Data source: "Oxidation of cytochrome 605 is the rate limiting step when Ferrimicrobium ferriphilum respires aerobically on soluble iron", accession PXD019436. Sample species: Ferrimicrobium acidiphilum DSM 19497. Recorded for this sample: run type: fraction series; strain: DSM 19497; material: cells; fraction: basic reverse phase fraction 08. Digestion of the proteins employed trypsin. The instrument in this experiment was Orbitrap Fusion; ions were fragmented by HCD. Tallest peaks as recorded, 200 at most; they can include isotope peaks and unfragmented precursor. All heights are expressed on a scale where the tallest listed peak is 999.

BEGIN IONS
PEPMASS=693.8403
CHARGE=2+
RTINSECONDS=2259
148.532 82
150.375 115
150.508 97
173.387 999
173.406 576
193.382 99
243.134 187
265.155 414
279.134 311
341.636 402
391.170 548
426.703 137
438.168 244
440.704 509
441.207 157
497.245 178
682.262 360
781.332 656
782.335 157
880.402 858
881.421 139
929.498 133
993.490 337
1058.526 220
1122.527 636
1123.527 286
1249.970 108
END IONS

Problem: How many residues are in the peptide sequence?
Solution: The peptide is 13 residues long.

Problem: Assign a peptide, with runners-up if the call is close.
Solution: HGDGAPM[+15.9949]VVIEFV (confident, 99%)

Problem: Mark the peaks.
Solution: 243.134: internal IE; 265.155: y2; 341.636: b7^2; 391.170: b8^2; 440.704: b9^2; 441.207: b9^2 13C; 497.245: b10^2; 682.262: b7; 781.332: b8; 782.335: b8 13C; 880.402: b9; 993.490: b10; 1058.526: b11-64; 1122.527: b11; 1123.527: b11 13C

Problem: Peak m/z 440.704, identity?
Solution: At m/z 440.704: b9^2, corresponding to the first 9 residues (HGDGAPMVV), charge 2+.

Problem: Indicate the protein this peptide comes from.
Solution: Large ribosomal subunit protein bL17 (rplQ, A0A0D8FXQ4), residues 106 to 118.

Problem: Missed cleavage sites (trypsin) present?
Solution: Zero.

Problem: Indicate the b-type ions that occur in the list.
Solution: b7, b8, b9, b10 and b11.